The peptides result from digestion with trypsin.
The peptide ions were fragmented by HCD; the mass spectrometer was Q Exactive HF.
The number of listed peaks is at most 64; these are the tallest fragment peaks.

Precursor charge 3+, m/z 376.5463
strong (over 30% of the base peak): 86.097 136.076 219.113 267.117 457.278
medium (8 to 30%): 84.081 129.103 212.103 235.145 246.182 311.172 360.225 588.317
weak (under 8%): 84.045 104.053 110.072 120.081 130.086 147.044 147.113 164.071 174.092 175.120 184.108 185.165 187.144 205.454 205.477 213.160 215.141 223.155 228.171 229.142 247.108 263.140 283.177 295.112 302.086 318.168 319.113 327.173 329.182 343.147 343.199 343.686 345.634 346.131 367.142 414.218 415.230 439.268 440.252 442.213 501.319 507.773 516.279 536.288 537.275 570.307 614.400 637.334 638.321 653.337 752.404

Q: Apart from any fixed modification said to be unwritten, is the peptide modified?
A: No reportable modification.

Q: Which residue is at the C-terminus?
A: It is lysine (K).

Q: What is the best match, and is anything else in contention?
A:
1. LVYVHTNGPK 99%

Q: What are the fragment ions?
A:
imm K-17 84.081
imm L/I 86.097
imm H 110.072
y1-18 129.103
y1-17 130.086
imm Y 136.076
y1 147.113
a2 185.165
b2 213.160
int. VY-28 235.145
int. VY 263.140
y3-18 283.177
y6-18^2 318.168
y6^2 327.173
y4 415.230
b4-18 457.278
y9^2 507.773
y5 516.279
y6 653.337
y7 752.404

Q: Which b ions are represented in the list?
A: b2.

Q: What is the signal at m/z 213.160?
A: The peak at m/z 213.160 is the ion b2, which here means the first 2 residues (LV), charge 1+.

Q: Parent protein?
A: ATP-dependent RNA helicase DHX30 (DHX30, Q7L2E3), residues 74 to 83.